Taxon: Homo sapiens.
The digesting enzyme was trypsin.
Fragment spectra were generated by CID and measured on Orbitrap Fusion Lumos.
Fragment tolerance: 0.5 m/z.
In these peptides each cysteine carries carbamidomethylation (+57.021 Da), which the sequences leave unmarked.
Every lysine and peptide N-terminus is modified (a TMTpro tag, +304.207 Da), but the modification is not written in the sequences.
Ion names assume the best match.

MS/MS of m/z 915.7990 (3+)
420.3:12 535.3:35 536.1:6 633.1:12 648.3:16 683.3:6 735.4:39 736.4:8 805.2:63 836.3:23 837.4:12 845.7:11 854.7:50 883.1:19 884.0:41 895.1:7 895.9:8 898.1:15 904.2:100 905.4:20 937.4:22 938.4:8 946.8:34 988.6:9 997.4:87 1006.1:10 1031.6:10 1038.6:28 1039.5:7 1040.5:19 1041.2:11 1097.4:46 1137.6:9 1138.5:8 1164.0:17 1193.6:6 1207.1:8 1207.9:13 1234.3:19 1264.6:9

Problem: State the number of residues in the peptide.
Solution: Its length is 22 residues.

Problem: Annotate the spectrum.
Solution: y4 420.3 | y5 +D 535.3 | y6 +L 648.3 | y7 +S 735.4 | y8 +T 836.3 | y9 +T 937.4 | y10 +T 1038.6 | y11 +V 1137.6 | b7 1193.6 | b8 +A 1264.6 | b9++ +T 683.3 | b11++ +NE 805.2 | b12++ +V 854.7 | b15++ +TTT 1006.1 | b18++ +SLD 1164.0 | b19++ +S 1207.1 | b12-H2O++ 845.7 | b13-H2O++ 895.9 | b14-H2O++ 946.8 | b16-H2O++ 1040.5 | y5 isotope 536.1 | y7 isotope 736.4 | y9 isotope 938.4 | y10 isotope 1039.5 | y11 isotope 1138.5

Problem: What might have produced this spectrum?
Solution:
1. QQYLQDLATNEVTTTSLDSASR - 0.99

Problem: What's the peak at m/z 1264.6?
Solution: Peak m/z 1264.6 -> b8: the first 8 residues (QQYLQDLA), charge 1+.

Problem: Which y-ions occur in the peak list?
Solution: y4, y5, y6, y7, y8, y9, y10 and y11.